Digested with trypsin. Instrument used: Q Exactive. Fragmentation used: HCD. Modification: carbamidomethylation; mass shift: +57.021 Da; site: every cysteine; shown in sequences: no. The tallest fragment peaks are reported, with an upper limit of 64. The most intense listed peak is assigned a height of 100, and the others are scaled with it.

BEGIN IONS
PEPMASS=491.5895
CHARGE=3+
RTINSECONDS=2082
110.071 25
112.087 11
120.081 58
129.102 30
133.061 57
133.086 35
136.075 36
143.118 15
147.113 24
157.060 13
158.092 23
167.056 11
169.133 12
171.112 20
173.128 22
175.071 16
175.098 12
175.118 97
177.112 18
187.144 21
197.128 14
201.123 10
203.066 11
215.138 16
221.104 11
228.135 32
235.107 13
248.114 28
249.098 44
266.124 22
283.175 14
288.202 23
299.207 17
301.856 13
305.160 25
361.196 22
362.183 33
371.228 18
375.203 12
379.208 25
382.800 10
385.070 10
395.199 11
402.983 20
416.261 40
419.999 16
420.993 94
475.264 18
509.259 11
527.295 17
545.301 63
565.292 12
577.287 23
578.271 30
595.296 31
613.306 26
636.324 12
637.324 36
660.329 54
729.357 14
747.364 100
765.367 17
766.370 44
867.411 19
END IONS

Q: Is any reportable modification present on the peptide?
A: Negative.

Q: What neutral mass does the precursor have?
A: Computed: 1471.747 Da. Method: (m/z − 1.00728) × 3.

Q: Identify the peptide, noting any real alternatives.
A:
1. QHLFSISDEQLR: very high

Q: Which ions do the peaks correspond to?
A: immonium H (110.07) | immonium R-NH3 (112.09) | immonium F (120.08) | y1-NH3 (158.09) | int(SI-CO) (173.13) | int(SD-CO) (175.07) | y1 (175.12) | int(SI) (201.12) | int(SD) (203.07) | int(FS) (235.11) | b2-H2O (248.11) | b2-NH3 (249.10) | b2 (266.12) | y2 (288.20) | b3-H2O (361.20) | b3-NH3 (362.18) | b3 (379.21) | y3 (416.26) | y4-H2O (527.30) | y4 (545.30) | b5-H2O (595.30) | b5 (613.31) | y5 (660.33) | y6-H2O (729.36) | y6 (747.36)